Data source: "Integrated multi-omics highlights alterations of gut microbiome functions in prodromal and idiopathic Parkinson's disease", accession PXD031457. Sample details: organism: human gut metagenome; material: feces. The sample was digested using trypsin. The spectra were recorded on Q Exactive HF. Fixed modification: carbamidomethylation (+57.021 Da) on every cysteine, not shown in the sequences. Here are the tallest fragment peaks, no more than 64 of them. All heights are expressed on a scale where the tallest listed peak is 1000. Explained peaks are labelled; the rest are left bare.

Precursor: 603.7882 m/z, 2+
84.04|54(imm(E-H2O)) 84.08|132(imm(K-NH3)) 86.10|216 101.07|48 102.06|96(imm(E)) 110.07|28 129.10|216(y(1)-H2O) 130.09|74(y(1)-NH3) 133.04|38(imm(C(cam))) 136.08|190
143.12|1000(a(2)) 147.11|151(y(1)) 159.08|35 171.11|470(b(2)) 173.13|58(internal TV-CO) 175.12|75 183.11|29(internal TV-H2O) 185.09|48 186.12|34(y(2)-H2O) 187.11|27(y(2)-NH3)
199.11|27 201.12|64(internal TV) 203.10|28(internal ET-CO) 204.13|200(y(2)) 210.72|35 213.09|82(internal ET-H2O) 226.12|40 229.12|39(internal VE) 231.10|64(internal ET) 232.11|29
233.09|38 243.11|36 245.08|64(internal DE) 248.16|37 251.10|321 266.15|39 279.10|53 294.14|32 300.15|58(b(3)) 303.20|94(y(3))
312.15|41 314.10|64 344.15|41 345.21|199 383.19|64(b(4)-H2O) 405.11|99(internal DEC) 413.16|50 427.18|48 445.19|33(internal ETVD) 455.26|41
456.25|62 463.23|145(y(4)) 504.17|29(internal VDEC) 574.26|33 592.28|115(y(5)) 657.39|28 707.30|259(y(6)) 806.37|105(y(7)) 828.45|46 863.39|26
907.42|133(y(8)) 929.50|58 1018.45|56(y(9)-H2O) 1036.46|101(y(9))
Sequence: AVETVDECVGK
P(correct): 0.99
Molecular formula: C49H83N13O20S; Calculated monoisotopic mass: 1205.5598 Da; Precursor mass error: +1.7 ppm